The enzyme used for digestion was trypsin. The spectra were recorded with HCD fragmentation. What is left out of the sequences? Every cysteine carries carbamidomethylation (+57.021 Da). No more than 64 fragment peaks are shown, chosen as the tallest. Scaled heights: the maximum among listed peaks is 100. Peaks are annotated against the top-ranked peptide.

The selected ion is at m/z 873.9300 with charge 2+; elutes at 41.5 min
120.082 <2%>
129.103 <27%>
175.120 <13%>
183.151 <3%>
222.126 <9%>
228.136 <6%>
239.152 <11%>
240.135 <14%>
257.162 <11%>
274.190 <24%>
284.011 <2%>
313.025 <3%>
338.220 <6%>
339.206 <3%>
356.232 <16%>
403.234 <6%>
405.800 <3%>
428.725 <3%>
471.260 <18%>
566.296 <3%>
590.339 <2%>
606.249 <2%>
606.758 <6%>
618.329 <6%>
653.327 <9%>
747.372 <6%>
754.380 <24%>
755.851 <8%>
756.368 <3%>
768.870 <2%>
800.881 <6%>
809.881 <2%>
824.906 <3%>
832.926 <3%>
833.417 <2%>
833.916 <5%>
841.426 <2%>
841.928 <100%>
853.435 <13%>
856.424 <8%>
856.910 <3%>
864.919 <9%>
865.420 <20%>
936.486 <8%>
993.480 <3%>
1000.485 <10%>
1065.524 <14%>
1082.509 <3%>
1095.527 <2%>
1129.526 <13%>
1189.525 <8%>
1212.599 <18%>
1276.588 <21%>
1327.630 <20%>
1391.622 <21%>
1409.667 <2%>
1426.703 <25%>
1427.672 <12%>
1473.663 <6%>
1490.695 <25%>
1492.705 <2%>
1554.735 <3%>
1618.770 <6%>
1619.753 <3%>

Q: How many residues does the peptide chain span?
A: 14 residues in total.

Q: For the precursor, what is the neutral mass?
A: Multiplying (m/z − 1.00728) by 2 gives a neutral mass of 1745.845 Da.

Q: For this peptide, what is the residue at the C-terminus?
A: Arginine (R)

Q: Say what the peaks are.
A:
120.082 Imm-F
175.120 y1
228.136 int QV
239.152 b2-H2O
240.135 b2-NH3
257.162 b2
274.190 y2
338.220 b3-H2O
339.206 b3-NH3
356.232 b3
403.234 y3
471.260 b4
566.296 y4
590.339 a5
618.329 b5
653.327 y5
747.372 b6
754.380 y6
800.881 y13-H2O++
809.881 y13++
841.928 precursor-CH4SO++
864.919 precursor-H2O++
865.420 precursor-NH3++
936.486 y8-CH4SO
993.480 b8
1000.485 y8
1065.524 y9-CH4SO
1129.526 y9
1212.599 y10-CH4SO
1276.588 y10
1327.630 y11-CH4SO
1391.622 y11
1409.667 b12-CH4SO
1426.703 y12-CH4SO
1473.663 b12
1490.695 y12
1554.735 b13-H2O

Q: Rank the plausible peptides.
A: KQVDFEM[Oxidation]VTSYEVR 99%

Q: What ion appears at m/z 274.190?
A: m/z 274.190 is labelled y2, which refers to the last 2 residues (VR), charge 1+.